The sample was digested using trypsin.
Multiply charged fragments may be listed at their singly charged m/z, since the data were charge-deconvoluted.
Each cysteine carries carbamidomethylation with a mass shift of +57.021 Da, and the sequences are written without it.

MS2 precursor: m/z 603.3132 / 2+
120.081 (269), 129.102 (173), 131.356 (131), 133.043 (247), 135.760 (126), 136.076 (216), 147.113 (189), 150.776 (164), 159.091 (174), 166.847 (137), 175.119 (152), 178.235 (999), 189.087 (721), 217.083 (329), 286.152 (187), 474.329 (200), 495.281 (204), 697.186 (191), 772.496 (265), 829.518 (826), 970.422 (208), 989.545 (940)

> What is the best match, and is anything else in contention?
SECGGIQTLLK [99%]

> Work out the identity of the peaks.
y1 at 147.113; y4 at 474.329; y7 at 772.496; y8 at 829.518; y9 at 989.545; y9^2 at 495.281; b2 at 217.083; y1-H2O at 129.102; a2 at 189.087; imm C(cam) at 133.043

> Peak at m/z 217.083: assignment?
m/z 217.083 represents b2, namely the first 2 residues (SE), charge 1+.